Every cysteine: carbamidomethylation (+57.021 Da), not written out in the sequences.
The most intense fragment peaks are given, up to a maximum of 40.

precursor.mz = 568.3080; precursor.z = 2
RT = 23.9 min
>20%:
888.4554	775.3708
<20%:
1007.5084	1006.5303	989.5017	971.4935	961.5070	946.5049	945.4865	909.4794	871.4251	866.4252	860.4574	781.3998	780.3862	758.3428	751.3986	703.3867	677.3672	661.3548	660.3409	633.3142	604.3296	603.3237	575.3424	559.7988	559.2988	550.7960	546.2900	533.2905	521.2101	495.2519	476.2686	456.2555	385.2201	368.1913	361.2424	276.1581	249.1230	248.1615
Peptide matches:
  RIDAFGDITK - 0.99
Modified residues: none | Theoretical neutral mass: 1134.6033 Da
Fragment annotation:
m/z 775.37: b7
m/z 888.46: b8
m/z 559.80: prec-NH3²⁺
m/z 456.26: b4
m/z 989.50: b9
m/z 660.34: b6
m/z 248.16: y2
m/z 559.30: prec-H2O²⁺
m/z 385.22: b3
m/z 758.34: b7-NH3
m/z 361.24: y3
m/z 860.46: a8
m/z 961.51: y9-H2O
m/z 495.25: b9²⁺
m/z 751.40: y7
m/z 603.32: b5
m/z 971.49: b9-H2O
m/z 866.43: y8
m/z 476.27: y4
m/z 368.19: b3-NH3
m/z 871.43: b8-NH3
m/z 533.29: y5

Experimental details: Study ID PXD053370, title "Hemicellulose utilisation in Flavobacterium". Sampled organism(s): Flavobacterium sp. F52. Sample details: strain: DSM2064 (UW101); material: whole cells; medium: minimal A medium with xyloglucan. Digestion was done with trypsin. Acquisition instrument: Orbitrap Fusion.